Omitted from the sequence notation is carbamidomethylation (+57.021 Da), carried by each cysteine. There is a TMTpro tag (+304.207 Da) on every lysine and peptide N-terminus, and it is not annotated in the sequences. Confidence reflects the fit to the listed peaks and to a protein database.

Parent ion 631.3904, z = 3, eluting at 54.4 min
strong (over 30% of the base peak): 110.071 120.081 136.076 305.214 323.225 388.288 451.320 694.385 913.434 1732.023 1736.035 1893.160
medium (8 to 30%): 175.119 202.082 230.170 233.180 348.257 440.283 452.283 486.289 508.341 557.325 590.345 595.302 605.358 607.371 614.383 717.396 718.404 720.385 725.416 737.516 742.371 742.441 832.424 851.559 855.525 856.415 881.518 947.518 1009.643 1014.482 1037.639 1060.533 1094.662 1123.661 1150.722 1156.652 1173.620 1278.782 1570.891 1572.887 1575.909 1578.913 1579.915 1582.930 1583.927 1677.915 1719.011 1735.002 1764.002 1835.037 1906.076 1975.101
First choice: KNWIQYK
Match confidence: 99%
Mass error: -0.4 ppm; Intensity explained: 20%; Cleavages seen: 6 of 6; From protein: Fibrinogen gamma chain (Fgg, P02680); Protein positions: 232-238; Protein's organism: Rattus norvegicus; Observed mass: 1891.149 Da; Residues the ladder does not order: none
Ion assignments: {"136.076": "imm. Y", "305.214": "intact tag", "451.320": "y1", "614.383": "y2", "725.416": "y3-NH3", "737.516": "b1", "742.441": "y3", "851.559": "b2", "855.525": "y4", "1009.643": "a3", "1037.639": "b3", "1150.722": "b4", "1278.782": "b5"}

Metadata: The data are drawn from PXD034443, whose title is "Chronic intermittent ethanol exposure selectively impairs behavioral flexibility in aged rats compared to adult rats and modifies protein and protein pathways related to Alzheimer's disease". The sample analysed here came from Rattus norvegicus. Recorded for this sample: material: hippocampus; time: young adult (8 weeks old at start); tmt mix: ethanol gavage and water gavage rats; fraction: 24. Peptides were produced with trypsin as the protease. Measurements were performed with Q Exactive HF as the instrument.